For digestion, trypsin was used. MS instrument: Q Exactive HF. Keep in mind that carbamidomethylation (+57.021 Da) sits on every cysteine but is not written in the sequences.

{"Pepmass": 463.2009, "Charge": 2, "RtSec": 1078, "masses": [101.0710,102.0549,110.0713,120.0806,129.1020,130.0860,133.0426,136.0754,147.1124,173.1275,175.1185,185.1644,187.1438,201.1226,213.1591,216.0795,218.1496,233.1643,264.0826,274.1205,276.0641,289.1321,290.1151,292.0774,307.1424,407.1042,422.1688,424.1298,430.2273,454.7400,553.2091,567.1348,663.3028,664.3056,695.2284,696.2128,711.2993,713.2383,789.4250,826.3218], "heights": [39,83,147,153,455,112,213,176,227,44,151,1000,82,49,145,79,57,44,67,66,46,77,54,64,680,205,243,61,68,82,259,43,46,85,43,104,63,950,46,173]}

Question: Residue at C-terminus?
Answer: K, lysine.

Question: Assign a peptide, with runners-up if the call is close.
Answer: VICMDCK
Match probability: 0.99

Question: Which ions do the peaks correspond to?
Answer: 185.1644 a2; 713.2383 y5; 307.1424 y2; 129.1020 y1-H2O; 553.2091 y4; 422.1688 y3; 147.1124 y1; 133.0426 Imm-C(cam); 407.1042 internal-CMD; 826.3218 y6; 213.1591 b2; 130.0860 y1-NH3; 696.2128 y5-NH3; 289.1321 y2-H2O; 264.0826 internal-CM-CO; 274.1205 internal-IC; 292.0774 internal-CM; 290.1151 y2-NH3; 276.0641 internal-DC; 695.2284 y5-H2O; 567.1348 internal-CMDC

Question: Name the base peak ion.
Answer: The m/z 185.1644 peak is a2, meaning the first 2 residues (VI), charge 1+, minus CO.

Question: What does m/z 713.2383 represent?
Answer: Peak at m/z 713.2383, assigned y5: the last 5 residues (CMDCK), charge 1+.

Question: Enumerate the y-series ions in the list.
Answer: y1, y2, y3, y4, y5 and y6.